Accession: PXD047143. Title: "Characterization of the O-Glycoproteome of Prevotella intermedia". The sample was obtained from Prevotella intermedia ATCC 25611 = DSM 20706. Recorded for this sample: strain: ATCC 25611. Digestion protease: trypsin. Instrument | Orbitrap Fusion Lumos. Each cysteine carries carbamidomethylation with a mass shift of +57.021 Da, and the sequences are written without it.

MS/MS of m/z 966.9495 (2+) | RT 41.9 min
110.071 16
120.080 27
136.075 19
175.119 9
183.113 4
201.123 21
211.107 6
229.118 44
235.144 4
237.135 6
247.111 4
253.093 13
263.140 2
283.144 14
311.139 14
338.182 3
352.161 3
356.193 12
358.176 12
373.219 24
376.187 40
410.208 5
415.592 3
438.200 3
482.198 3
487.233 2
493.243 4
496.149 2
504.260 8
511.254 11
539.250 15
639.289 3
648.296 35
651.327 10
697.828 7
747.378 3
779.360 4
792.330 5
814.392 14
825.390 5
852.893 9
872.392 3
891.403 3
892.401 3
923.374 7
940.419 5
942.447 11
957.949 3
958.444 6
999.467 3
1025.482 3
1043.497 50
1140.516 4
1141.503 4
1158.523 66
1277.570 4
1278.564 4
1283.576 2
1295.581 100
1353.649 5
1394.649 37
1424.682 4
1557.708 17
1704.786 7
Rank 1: EVFYVHDTQYFMPTR [firm, 99%]
Modifications: none
Elemental formula: C90H125N21O25S
Theoretical neutral mass: 1931.8876 Da
Share of listed intensity explained: 92%
Bonds covered: 12 of 14
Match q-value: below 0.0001
Precursor neutral mass: 1931.884 Da
Labelled peaks:
175.119 → y(1)
373.219 → y(3)
504.260 → y(4)
651.327 → y(5)
814.392 → y(6)
942.447 → y(7)
1043.497 → y(8)
1158.523 → y(9)
1295.581 → y(10)
648.296 → y(10)(2+)
1394.649 → y(11)
697.828 → y(11)(2+)
1557.708 → y(12)
779.360 → y(12)(2+)
1704.786 → y(13)
852.893 → y(13)(2+)
229.118 → b(2)
376.187 → b(3)
539.250 → b(4)
356.193 → y(3)-NH3
487.233 → y(4)-NH3
1025.482 → y(8)-H2O
1140.516 → y(9)-H2O
1141.503 → y(9)-NH3
1277.570 → y(10)-H2O
1278.564 → y(10)-NH3
639.289 → y(10)-H2O(2+)
211.107 → b(2)-H2O
358.176 → b(3)-H2O
872.392 → b(7)-H2O
201.123 → a(2)
511.254 → a(4)
957.949 → precursor-H2O(2+)
958.444 → precursor-NH3(2+)
235.144 → internal YV-CO
237.135 → internal VH
253.093 → internal HD
263.140 → internal YV
283.144 → internal FY-CO
311.139 → internal FY
352.161 → internal VHD
410.208 → internal VFY
482.198 → internal HDTQ
110.071 → H immonium
120.080 → F immonium
136.075 → Y immonium
Probable co-eluting peptide: GAFSFAGDKIDNPEFYR, charge 2, m/z 967.45; its peaks: y(2) 338.182, y(6) 825.390, y(7) 940.419, y(11) 1353.649, y(12) 1424.682